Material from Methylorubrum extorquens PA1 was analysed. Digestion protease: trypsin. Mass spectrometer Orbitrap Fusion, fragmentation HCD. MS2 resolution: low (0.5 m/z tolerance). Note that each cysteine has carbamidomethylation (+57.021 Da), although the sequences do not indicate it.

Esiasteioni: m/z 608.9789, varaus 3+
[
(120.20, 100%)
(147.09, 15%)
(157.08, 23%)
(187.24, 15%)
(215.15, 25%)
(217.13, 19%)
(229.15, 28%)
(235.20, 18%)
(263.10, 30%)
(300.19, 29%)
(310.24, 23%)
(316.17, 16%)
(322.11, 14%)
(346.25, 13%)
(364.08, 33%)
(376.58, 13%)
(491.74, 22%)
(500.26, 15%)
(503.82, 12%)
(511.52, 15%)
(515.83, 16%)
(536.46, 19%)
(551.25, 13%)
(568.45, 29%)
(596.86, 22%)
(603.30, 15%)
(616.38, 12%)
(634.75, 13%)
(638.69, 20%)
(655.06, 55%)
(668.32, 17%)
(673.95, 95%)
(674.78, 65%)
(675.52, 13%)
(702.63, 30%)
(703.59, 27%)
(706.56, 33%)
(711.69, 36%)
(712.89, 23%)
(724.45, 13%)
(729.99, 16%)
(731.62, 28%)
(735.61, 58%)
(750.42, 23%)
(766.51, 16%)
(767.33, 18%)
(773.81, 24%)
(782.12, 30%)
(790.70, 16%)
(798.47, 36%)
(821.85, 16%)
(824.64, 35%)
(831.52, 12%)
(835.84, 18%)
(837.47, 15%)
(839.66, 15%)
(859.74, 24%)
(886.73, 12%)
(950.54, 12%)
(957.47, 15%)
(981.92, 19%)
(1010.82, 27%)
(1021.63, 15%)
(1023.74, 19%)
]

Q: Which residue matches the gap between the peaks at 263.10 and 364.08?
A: A residue mass of 101.05, that of threonine (T), matches the observed gap of 100.98.

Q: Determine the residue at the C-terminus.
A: Lysine (K)

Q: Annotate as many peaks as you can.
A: {"y1 +K": 147.09, "y2 +Y": 310.24, "y4 +QI": 551.25, "y7 +DHM(+15.99)": 950.54, "y8 +A": 1021.63, "y8 2+": 511.52, "y12 2+": 731.62, "y13 2+ +T": 782.12, "y14 2+ +D": 839.66, "b2 +FD": 263.10, "b3 +T": 364.08, "a2": 235.20, "p-H2O 3+": 603.30, "imm F": 120.20}

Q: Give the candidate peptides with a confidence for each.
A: FDTLTLLADHM(+15.99)QIYK
Certainty: confident, 99%
Next best: none found

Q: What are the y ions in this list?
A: y1, y2, y4, y7, y8, y12, y13 and y14.

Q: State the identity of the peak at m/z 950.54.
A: The peak at m/z 950.54 is the ion y7, which here means the last 7 residues (DHMQIYK), charge 1+.

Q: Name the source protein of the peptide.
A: Glutamine synthetase (glnA, A0A1S1P5A7), residues 226 to 240.